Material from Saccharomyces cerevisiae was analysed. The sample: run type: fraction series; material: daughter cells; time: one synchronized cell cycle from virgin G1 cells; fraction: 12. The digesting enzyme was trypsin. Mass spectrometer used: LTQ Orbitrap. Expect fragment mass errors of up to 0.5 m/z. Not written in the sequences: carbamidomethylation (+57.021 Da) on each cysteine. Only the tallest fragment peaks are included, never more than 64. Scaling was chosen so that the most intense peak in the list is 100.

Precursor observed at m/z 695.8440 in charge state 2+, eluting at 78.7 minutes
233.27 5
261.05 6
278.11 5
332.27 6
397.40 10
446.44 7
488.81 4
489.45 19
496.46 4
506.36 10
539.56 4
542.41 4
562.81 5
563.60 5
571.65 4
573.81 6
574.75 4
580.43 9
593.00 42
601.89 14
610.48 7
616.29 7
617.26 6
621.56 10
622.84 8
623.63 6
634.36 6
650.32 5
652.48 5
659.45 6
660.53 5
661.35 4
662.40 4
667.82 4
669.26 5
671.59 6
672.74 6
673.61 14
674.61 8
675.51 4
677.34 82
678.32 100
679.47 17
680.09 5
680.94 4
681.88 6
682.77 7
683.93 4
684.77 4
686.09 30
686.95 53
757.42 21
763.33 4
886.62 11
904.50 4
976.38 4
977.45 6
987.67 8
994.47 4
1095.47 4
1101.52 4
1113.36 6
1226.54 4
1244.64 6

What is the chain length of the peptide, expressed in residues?
Residue count: 12.

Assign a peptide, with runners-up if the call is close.
  GMTNTEFNVLMK(+6) [near certain]

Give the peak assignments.
- y3, 397.40
- y4, 496.46
- y10-H2O^2, 593.00
- y10^2, 601.89
- y5, 610.48
- b6-H2O, 616.29
- b6, 634.36
- parent-H2O^2, 686.95
- y6, 757.42
- b7-H2O, 763.33
- y7, 886.62
- b9-NH3, 977.45
- y8, 987.67
- b9, 994.47

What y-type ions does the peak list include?
y3, y4, y5, y6, y7, y8 and y10.

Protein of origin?
Palmitoyltransferase AKR1 (AKR1, P39010), residues 600 to 611.

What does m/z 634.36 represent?
The peak at m/z 634.36 is b6: the first 6 residues (GMTNTE), charge 1+.

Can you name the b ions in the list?
b6 and b9.